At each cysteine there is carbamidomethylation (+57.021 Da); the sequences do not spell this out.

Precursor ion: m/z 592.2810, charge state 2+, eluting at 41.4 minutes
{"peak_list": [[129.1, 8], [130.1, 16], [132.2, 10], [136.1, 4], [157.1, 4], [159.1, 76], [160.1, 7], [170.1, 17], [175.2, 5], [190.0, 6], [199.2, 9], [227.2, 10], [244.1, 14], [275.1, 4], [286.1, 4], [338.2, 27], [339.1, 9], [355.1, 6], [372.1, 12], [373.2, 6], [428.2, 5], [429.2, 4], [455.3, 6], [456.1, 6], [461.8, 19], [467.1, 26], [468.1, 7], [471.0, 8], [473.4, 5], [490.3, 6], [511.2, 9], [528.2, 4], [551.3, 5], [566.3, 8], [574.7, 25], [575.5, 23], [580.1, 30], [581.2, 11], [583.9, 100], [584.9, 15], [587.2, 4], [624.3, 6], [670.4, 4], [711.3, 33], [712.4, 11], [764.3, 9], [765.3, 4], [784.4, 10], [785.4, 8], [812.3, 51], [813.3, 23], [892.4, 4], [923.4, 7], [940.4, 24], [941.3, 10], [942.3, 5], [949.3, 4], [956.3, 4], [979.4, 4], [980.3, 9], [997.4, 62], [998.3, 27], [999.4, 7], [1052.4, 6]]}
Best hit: WGQTMIEYR
Conf.: very strong, 99%
Modifications: none; Precursor error: -1.5 ppm; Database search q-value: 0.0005; Measured neutral mass: 1182.547 Da; Residues the ladder does not order: Y8-R9
Assigned peaks: 338.2 = y2 +YR, 467.1 = y3 +E, 580.1 = y4 +I, 711.3 = y5 +M, 812.3 = y6 +T, 940.4 = y7 +Q, 471.0 = y7++, 997.4 = y8 +G, 244.1 = b2 +WG, 372.1 = b3 +Q, 157.1 = y1-H2O, 923.4 = y7-NH3, 461.8 = y7-H2O++, 979.4 = y8-H2O, 980.3 = y8-NH3, 355.1 = b3-NH3, 455.3 = b4-H2O, 587.2 = b5-NH3, 136.1 = immonium Y, 468.1 = y3 iso1, 581.2 = y4 iso1, 712.4 = y5 iso1, 813.3 = y6 iso1, 941.3 = y7 iso1, 998.3 = y8 iso1

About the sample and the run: The sample was taken from Sus scrofa domesticus. Peptides were generated by digestion with trypsin. Spectra were recorded on Orbitrap Fusion Lumos using HCD fragmentation. Fragment m/z values are accurate only to about 0.5.